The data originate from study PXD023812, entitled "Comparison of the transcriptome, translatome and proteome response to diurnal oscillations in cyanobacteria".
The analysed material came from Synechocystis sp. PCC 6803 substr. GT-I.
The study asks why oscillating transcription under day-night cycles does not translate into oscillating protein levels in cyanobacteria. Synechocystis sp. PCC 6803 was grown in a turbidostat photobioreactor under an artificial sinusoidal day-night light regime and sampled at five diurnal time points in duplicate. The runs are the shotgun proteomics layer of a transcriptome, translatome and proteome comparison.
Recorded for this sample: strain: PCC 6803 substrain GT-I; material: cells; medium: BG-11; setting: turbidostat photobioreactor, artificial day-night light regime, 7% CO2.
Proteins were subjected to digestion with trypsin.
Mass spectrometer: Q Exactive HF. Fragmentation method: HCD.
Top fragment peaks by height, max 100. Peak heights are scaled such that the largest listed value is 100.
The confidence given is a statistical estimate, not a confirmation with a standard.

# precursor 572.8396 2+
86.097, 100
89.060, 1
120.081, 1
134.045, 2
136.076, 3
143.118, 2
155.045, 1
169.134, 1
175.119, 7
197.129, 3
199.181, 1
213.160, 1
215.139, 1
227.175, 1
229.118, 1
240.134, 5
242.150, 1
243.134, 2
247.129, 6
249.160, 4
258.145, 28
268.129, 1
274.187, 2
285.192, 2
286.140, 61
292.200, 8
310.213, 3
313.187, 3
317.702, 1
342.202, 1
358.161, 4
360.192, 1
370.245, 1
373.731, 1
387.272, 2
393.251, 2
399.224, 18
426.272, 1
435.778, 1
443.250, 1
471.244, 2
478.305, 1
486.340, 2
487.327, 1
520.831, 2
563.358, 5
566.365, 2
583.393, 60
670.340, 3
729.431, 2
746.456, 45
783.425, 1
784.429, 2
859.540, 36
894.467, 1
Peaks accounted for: 175.119: y1 | 274.187: y2 | 387.272: y3 | 486.340: y4 | 583.393: y5 | 292.200: y5++ | 746.456: y6 | 373.731: y6++ | 859.540: y7 | 286.140: b3 | 399.224: b4 | 370.245: y3-NH3 | 566.365: y5-NH3 | 729.431: y6-NH3 | 478.305: y8-NH3++ | 155.045: b2-H2O | 268.129: b3-H2O | 258.145: a3 | 169.134: int PV-CO | 197.129: int PV | 199.181: int IL-CO | 213.160: int VI | 227.175: int IL | 310.213: int PVI | 360.192: int YPV | 86.097: immonium L/I | 136.076: immonium Y
ID: [Formyl]-SGILYPVIVR
Confidence: moderate
Could also be: S[Formyl]GILYPVIVR [very weak]
The site of the modification is ambiguous.
Neutral mass: 1143.665 Da